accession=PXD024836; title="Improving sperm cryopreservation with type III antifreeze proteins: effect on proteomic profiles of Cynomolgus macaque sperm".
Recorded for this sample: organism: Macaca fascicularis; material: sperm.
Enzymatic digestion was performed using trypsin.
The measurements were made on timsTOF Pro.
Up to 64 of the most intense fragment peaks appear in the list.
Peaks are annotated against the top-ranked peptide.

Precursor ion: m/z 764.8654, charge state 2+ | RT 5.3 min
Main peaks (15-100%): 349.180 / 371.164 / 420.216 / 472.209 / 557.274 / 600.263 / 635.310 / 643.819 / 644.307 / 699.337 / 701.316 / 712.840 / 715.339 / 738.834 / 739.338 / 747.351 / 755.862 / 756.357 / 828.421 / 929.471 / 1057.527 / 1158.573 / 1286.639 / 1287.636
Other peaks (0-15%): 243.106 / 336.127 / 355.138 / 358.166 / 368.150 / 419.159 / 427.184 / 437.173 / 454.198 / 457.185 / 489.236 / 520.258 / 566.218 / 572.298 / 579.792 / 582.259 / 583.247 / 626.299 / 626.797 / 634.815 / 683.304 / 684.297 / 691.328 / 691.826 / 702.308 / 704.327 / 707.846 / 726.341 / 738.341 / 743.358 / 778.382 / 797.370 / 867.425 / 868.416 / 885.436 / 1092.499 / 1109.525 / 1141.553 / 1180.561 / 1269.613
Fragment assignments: {"349.180": "y3", "420.216": "y4", "557.274": "y5", "644.307": "y6", "715.339": "y7", "828.421": "y8", "929.471": "y9", "1057.527": "y10", "1158.573": "y11", "579.792": "y11++", "1286.639": "y12", "643.819": "y12++", "707.846": "y13++", "243.106": "b2", "371.164": "b3", "472.209": "b4", "600.263": "b5", "701.316": "b6", "885.436": "b8", "1109.525": "b10", "1180.561": "b11", "626.299": "y6-H2O", "520.258": "y10-H2O++", "1141.553": "y11-NH3", "1269.613": "y12-NH3", "634.815": "y12-H2O++", "635.310": "y12-NH3++", "699.337": "y13-NH3++", "454.198": "b4-H2O", "582.259": "b5-H2O", "583.247": "b5-NH3", "683.304": "b6-H2O", "797.370": "b7-NH3", "867.425": "b8-H2O", "868.416": "b8-NH3", "1092.499": "b10-NH3", "755.862": "precursor-H2O++", "756.357": "precursor-NH3++", "358.166": "int. QQT", "1287.636": "y12 13C"}
Interpretation: NQQTQTLASHASSR, probability 99%
Modified residues: none; Theoretical neutral mass: 1527.7390 Da; Precursor mass error: -14.9 ppm; Matched intensity: 81%; Backbone bonds with an ion: 11 of 13; Precursor neutral mass: 1527.716 Da; Stretches of unproven order: S12-R14